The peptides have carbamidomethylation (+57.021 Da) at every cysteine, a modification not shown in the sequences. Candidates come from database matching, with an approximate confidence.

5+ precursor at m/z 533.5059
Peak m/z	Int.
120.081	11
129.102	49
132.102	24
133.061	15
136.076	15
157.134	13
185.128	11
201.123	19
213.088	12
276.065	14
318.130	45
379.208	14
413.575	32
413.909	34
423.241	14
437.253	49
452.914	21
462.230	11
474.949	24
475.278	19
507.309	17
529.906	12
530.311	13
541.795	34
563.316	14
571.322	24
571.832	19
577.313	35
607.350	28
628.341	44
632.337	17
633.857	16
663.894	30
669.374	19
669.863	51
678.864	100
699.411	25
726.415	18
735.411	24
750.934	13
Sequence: DQARRNNVKALALAEKRGIKLPDS (90%)
Theoretical neutral mass: 2662.4991 Da; Source protein: 60S ribosomal protein L4 (LOC113508986, A0A7E5X5U8); Protein positions: 345-368; Species: Trichoplusia ni; Observed mass: 2662.493 Da; Stretches of unproven order: D1-K9, K16-L21, P22-S24
Peaks accounted for:
m/z 318.130: y3
m/z 507.309: y9^2
m/z 571.832: y10^2
m/z 607.350: y11^2
m/z 663.894: y12^2
m/z 699.411: y13^2
m/z 541.795: b9^2
m/z 577.313: b10^2
m/z 633.857: b11^2
m/z 669.374: b12^2
m/z 563.316: y10-NH3^2
m/z 529.906: p-H2O^5

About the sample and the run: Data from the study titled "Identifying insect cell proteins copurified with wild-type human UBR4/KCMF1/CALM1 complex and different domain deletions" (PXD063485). The sample originates from Trichoplusia ni. Recorded for this sample: strain: High Five cells; material: purified recombinant human UBR4/KCMF1/CALM1 complex with copurified insect proteins; extract: HisTrap affinity and size-exclusion purification. Proteins were digested with Asp-N. Acquired on Orbitrap Exploris 480 with HCD.